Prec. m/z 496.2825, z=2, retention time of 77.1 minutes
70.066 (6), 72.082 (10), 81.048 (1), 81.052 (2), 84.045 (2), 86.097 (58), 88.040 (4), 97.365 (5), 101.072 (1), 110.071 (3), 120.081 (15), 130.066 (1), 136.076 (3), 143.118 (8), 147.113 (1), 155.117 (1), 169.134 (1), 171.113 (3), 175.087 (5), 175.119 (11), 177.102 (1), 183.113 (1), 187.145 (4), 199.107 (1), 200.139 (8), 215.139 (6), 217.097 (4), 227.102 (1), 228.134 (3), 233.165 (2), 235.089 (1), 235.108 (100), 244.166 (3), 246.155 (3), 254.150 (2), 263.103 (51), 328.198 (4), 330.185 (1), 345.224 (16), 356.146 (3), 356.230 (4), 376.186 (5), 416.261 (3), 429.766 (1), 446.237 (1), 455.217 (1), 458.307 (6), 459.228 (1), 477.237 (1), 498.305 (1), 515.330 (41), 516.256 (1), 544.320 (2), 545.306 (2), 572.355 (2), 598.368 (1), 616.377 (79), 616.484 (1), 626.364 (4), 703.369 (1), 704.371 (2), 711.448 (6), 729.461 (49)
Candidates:
1. DFLTGIGLR (0.99)
Modified residues: none
Precursor mass error: +0.6 ppm
Cleavages seen: 6 of 8
Protein: N5-carboxyaminoimidazole ribonucleotide synthase (purK, A1B449)
Residues: 110-118
Precursor neutral mass: 990.550 Da
Fragment annotation: 175.119 [y1]; 345.224 [y3]; 458.307 [y4]; 515.330 [y5]; 616.377 [y6]; 729.461 [y7]; 263.103 [b2]; 376.186 [b3]; 477.237 [b4]; 328.198 [y3-NH3]; 498.305 [y5-NH3]; 598.368 [y6-H2O]; 711.448 [y7-H2O]; 356.230 [y7-H2O(2+)]; 429.766 [y8-H2O(2+)]; 459.228 [b4-H2O]; 88.040 [a1]; 235.108 [a2]; 143.118 [int. GI-CO]; 171.113 [int. GI]; 187.145 [int. LT-CO]; 215.139 [int. LT]; 228.134 [int. GIG]; 86.097 [L/I immonium]; 120.081 [F immonium]

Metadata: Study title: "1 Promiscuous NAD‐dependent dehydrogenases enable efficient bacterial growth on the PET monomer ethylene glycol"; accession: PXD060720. Sample: Paracoccus denitrificans SD1. The study asks which enzymes let Paracoccus denitrificans grow on the PET monomer ethylene glycol. Label-free whole-cell proteomics compared cells grown on ethylene glycol with cells grown on glyoxylate, and also profiled laboratory-evolved strains grown on ethylene glycol. The sample: material: cells. The digest was prepared with trypsin. MS2 spectra: HCD, acquired on Orbitrap Exploris 480.